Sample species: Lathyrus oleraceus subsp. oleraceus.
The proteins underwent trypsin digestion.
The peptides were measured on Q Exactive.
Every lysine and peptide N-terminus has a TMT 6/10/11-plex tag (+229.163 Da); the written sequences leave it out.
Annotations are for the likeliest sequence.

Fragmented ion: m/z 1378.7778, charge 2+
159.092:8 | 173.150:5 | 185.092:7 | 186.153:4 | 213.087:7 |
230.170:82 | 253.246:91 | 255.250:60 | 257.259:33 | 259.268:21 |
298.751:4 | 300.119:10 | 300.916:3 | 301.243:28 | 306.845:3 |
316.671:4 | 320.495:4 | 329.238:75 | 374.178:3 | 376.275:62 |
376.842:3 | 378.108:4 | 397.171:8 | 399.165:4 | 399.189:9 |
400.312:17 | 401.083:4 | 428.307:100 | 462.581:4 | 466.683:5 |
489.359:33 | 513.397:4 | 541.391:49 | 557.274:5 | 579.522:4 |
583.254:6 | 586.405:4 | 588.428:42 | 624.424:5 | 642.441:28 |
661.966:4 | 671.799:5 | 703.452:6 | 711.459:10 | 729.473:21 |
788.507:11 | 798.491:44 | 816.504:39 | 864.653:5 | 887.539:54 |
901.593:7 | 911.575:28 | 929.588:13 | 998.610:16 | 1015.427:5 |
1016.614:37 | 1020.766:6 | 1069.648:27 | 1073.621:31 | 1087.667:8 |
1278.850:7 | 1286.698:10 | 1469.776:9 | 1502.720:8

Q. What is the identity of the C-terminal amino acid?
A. Lysine (K).

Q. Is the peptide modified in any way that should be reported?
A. No modifications to list.

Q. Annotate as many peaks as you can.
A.
y1: 376.275
y2: 489.359
y3: 588.428
y4: 703.452
y6: 887.539
y7: 1073.621
y11: 1469.776
b1: 329.238
b2: 428.307
b3: 541.391
b4: 642.441
b5: 729.473
b6: 816.504
b7: 929.588
b8: 1016.614
b9: 1087.667
b4-H2O: 624.424
b5-H2O: 711.459
b6-H2O: 798.491
b7-H2O: 911.575
b8-H2O: 998.610
b9-H2O: 1069.648
a1: 301.243
a2: 400.312
a3: 513.397
a6: 788.507
a7: 901.593
internal PS: 185.092
internal PD: 213.087
internal SPD: 300.119
internal PSPD: 397.171
internal PDW: 399.165
internal PSDV: 399.189
internal PSPDW: 583.254
imm. W: 159.092
cleaved tag: 230.170

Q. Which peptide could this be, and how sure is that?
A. VVITSSISAVTPSPDWPSDVIK (confidence 0.99)

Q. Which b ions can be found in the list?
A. b1, b2, b3, b4, b5, b6, b7, b8 and b9.

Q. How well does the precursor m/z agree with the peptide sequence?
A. Using the theoretical m/z of 1378.7779, one obtains an error of -0.1 ppm.

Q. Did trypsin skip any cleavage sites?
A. Missed sites: 0.

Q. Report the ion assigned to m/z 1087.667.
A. Ion: b9. m/z: 1087.667. Corresponds to the first 9 residues (VVITSSISA), charge 1+.